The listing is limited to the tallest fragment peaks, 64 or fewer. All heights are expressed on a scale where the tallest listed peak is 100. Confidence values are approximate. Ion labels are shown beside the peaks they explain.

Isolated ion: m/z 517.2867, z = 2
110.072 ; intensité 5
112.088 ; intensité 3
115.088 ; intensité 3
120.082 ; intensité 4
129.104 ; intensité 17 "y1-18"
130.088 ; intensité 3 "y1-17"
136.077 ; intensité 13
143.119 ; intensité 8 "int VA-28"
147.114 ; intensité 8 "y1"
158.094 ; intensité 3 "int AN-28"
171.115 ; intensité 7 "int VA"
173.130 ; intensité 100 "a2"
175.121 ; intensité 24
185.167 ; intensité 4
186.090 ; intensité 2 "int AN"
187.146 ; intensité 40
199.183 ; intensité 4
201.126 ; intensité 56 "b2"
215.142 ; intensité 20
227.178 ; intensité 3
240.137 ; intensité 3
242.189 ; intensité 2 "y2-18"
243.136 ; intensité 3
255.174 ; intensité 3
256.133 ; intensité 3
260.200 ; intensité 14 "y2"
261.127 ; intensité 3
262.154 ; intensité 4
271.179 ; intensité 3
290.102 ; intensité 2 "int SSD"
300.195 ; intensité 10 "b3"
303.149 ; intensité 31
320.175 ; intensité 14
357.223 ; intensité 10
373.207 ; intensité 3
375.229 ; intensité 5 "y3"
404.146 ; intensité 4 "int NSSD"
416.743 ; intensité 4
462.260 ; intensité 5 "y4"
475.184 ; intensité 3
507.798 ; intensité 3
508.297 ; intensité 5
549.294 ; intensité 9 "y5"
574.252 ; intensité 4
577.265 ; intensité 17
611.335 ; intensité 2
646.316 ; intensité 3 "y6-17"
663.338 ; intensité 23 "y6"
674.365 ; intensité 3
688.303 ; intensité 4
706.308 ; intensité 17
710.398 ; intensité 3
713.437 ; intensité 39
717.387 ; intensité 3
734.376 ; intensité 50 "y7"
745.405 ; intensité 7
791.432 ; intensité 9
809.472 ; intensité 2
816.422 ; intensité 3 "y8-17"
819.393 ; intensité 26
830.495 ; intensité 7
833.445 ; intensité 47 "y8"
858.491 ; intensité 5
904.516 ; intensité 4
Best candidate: SLVANSSDLK
Reliability: almost certain
Calculated mass: 1032.5451 Da | Explained intensity: 51% | Bonds covered: 8 of 9 | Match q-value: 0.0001 | Stretches of unproven order: S1-L2
Probably co-isolated: YRPGTVALR [z=2] - y1 175.12, b2 320.18, b6 674.37, y7 713.44, b7 745.41, b8 858.49

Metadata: Digestion enzyme: trypsin. The spectra come from Orbitrap Fusion, and fragmentation was by HCD.